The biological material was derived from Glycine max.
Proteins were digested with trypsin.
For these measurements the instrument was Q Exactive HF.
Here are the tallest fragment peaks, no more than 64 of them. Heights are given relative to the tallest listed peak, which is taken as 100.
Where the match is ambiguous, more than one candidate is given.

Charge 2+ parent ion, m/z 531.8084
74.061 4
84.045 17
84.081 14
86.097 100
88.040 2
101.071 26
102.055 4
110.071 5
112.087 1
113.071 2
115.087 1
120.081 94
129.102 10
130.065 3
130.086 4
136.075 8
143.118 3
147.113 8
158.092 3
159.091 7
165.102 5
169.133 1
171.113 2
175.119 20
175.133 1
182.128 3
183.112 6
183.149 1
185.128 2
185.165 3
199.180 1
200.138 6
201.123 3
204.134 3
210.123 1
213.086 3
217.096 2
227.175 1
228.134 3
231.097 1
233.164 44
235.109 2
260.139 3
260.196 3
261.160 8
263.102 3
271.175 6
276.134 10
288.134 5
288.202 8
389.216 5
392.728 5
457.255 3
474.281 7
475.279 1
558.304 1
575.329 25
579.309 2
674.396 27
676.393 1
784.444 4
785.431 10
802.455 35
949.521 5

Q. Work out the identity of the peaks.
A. 175.119 (y1) | 288.202 (y2) | 474.281 (y3) | 575.329 (y4) | 674.396 (y5) | 802.455 (y6) | 949.521 (y7) | 261.160 (b2) | 389.216 (b3) | 158.092 (y1-NH3) | 271.175 (y2-NH3) | 457.255 (y3-NH3) | 558.304 (y4-NH3) | 784.444 (y6-H2O) | 785.431 (y6-NH3) | 392.728 (y6-H2O++) | 233.164 (a2) | 183.112 (internal-VT-H2O) | 200.138 (internal-QV-CO) | 201.123 (internal-VT) | 228.134 (internal-QV) | 260.139 (internal-TW-CO) | 276.134 (internal-FQ) | 288.134 (internal-TW) | 74.061 (imm T) | 84.045 (imm Q-NH3) | 86.097 (imm L/I) | 101.071 (imm Q) | 112.087 (imm R-NH3) | 120.081 (imm F) | 159.091 (imm W)

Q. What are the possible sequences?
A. LFQVTWLR
Chance of being right: 99%
Close rivals: -

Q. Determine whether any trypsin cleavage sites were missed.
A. Missed sites: 0.

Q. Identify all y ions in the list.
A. y1, y2, y3, y4, y5, y6 and y7.